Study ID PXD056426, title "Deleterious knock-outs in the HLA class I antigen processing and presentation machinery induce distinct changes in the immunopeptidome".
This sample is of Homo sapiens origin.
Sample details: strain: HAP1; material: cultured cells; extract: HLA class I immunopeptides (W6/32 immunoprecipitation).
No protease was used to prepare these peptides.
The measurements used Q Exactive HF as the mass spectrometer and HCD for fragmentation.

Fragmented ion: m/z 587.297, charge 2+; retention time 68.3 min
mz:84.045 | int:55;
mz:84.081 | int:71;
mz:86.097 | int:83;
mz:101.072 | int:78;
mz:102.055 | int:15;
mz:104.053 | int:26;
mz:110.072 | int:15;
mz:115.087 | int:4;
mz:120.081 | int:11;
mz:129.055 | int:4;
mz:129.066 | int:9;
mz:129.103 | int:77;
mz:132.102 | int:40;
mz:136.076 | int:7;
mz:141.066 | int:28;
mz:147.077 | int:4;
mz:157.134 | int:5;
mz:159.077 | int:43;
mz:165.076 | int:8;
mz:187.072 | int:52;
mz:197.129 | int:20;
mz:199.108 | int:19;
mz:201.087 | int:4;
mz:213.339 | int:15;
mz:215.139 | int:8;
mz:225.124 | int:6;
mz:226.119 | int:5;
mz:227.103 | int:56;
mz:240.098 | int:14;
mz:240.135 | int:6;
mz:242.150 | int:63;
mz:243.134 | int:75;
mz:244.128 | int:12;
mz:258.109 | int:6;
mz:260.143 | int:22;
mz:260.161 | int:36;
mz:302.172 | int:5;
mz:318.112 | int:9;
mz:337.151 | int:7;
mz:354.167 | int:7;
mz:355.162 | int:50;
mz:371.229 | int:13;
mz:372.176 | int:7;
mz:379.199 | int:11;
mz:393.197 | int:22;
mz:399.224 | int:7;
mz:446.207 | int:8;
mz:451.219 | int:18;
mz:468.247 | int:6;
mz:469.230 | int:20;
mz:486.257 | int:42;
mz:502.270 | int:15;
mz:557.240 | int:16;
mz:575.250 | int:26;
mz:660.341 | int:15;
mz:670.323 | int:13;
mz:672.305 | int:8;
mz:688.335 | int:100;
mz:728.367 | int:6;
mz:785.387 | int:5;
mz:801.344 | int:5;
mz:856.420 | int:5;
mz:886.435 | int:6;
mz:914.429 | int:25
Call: GEMKELPEQL
ID confidence: 99%
Modifications: none
Formula: C50H84N12O18S
Monoisotopic mass: 1172.5747 Da
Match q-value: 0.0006
Protein: Scaffold attachment factor B1 (SAFB, Q15424)
Organism: Homo sapiens
Measured neutral mass: 1172.579 Da
Ions assigned:
688.34: b6
86.10: imm. L/I
101.07: imm. Q
243.13: y2-NH3
84.08: imm. K-NH3
242.15: y2-H2O
227.10: internal PE
84.05: imm. E-H2O
187.07: b2
355.16: internal PEQ
159.08: a2
486.26: y4
132.10: y1
260.16: y2
104.05: imm. M
575.25: b5
914.43: b8
393.20: b7++
260.14: internal MK
469.23: y4-NH3
199.11: internal PE-CO
557.24: b5-H2O
102.06: imm. E
502.27: internal MKEL
660.34: a6
240.10: internal EQ-H2O
371.23: internal KEL
670.32: b6-H2O
318.11: b3
446.21: b4
372.18: y3-NH3
337.15: internal PEQ-H2O
468.25: y4-H2O
886.44: a8
258.11: internal EQ
785.39: b7